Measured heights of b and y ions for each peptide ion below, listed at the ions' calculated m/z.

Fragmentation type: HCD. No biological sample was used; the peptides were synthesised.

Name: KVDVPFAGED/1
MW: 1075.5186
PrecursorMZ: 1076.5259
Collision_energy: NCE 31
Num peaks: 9
343.20 9 b(3)
391.15 9 y(4)
442.27 19 b(4)
538.21 5 y(5)
635.27 100 y(6)
686.39 5 b(6)
734.34 8 y(7)
757.42 17 b(7)
943.49 6 b(9)

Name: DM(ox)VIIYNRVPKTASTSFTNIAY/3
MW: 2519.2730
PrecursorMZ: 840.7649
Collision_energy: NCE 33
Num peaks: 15
182.08 60 y(1)
253.12 37 y(2)
263.07 100 b(2)
362.14 84 b(3)
475.22 47 b(4)
511.26 4 b(8)++
588.31 12 b(5)
750.39 7 y(14)++
896.97 7 b(16)++
970.50 5 b(17)++
1021.02 5 b(18)++
1021.51 13 b(8)
1023.54 4 y(18)++
1078.05 37 b(19)++
1120.58 36 b(9)

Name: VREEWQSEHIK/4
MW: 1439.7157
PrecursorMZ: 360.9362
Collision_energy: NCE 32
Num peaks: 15
147.11 79 y(1)
199.13 9 y(3)++
256.18 40 b(2)
260.20 54 y(2)
307.17 31 y(5)++
350.67 4 b(5)++
385.22 41 b(3)
397.26 46 y(3)
432.21 3 b(10)+++
514.26 100 b(4)
526.30 16 y(4)
613.33 39 y(5)
671.33 4 y(10)++
700.34 9 b(5)
741.39 7 y(6)